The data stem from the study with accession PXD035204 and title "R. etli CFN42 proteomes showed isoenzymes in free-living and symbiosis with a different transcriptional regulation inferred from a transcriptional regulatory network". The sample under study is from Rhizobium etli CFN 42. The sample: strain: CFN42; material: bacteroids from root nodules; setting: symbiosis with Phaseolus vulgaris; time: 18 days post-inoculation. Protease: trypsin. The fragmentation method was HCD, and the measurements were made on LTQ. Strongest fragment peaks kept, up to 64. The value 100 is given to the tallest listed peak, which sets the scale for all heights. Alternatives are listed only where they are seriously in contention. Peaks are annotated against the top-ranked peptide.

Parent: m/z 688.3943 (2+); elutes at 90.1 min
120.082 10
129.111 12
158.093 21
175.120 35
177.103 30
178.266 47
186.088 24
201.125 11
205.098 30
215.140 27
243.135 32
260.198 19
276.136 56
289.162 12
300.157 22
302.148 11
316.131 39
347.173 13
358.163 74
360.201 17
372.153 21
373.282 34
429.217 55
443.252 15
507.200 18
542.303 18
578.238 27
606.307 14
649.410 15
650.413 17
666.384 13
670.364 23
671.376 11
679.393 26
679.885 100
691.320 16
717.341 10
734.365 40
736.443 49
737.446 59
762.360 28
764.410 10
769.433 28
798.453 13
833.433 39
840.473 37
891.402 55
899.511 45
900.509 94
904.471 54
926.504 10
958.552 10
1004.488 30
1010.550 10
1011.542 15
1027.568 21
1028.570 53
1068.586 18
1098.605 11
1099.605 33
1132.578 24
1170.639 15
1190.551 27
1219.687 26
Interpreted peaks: 175.120 [y1 +R]; 1219.687 [y13]; 958.552 [b10]; 158.093 [y1-NH3]; 302.148 [y3-NH3]; 769.433 [y9-H2O]; 840.473 [y10-H2O]; 129.111 [a1]; 679.393 [p-H2O²⁺]; 679.885 [p-NH3²⁺]; 120.082 [imm(F)]
Suggested sequence: RTFLALGAAGVSGR
Posterior probability: 0.60
Alternatives: something else [0.40]
Observed mass: 1374.774 Da
Likely also present: LEDIAVQM(+15.99)VAGGR [z=2] - 243.135 [b2]; 289.162 [y3]; 358.163 [b3]; 360.201 [y4]; 606.307 [y6]; 734.365 [y7]; 833.433 [y8]; 904.471 [y9]; 1132.578 [y11]